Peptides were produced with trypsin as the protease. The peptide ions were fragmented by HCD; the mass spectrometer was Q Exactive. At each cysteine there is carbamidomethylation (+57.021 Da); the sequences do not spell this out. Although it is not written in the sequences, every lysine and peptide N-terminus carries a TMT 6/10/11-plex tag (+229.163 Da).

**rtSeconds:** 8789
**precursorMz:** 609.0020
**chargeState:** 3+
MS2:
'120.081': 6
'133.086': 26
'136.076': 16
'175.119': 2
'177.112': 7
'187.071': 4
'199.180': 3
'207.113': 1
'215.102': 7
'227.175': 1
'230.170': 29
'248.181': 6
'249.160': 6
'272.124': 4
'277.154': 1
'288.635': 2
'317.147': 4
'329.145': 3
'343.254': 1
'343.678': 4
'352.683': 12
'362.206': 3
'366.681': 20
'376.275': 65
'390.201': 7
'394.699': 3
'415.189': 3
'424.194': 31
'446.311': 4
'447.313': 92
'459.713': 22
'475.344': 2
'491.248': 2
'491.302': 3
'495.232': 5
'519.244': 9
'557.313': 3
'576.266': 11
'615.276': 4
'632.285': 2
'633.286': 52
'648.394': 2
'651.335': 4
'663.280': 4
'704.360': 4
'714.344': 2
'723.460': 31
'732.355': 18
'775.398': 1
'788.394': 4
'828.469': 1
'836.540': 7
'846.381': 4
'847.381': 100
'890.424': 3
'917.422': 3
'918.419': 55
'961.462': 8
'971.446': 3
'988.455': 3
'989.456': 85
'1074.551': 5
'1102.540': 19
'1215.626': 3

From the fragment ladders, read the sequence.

For the precursor at m/z 609.0020 in charge state 3+, the neutral mass is 1823.984 Da.

y ladder, starting at 19.018 for water plus a proton, read from the C-terminus:
y1 376.275: +357.257 = K(+229.16)
y2 447.313: +71.038 = A
y4 723.460: +276.147 = a gap consistent with L/I + Y
y5 836.540: +113.080 = L/I
From the final y ion to the whole peptide (MH+): 988.45 = residues not identified by this step

Reading from the N-terminal end, the b series starts at a proton (1.007):
b1 390.201: +389.194 = C(+57.02) with the terminal +229.16
b2 519.244: +129.043 = E
b3 576.266: +57.022 = G
b4 633.286: +57.020 = G
b5 732.355: +99.069 = V
b6 847.381: +115.026 = D
b7 918.419: +71.038 = A
b8 989.456: +71.037 = A
b9 1102.540: +113.084 = L/I
b10 1215.626: +113.086 = L/I
MH+ less water exceeds the last b ion by 591.35, corresponding to residues not identified by this step

Across the two ladders, b 1215.626 to the complement of y 447.313: 163.06 = Y

The matching peptide is CEGGVDAALLYAK; 1823.986 Da is its calculated mass. Telling L from I takes more than these masses.

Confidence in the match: almost certain, 99%
Identified fragments:
* 847.381 = b6
* 447.313 = y2
* 989.456 = b8
* 376.275 = y1
* 918.419 = b7
* 633.286 = b4
* 723.460 = y4
* 230.170 = intact tag
* 1102.540 = b9
* 732.355 = b5
* 136.076 = immonium Y
* 576.266 = b3
* 519.244 = b2
* 961.462 = a8
* 215.102 = int VD
* 390.201 = b1
* 836.540 = y5
* 249.160 = int LY-CO
* 1074.551 = a9
* 615.276 = b4-H2O
* 704.360 = a5
* 272.124 = int GVD
* 187.071 = int EG
* 329.145 = int GGVD
* 199.180 = int LL-CO
* 971.446 = b8-H2O
* 1215.626 = b10
* 890.424 = a7
* 362.206 = a1
* 714.344 = b5-H2O
* 491.248 = a2
* 227.175 = int LL
* 277.154 = int LY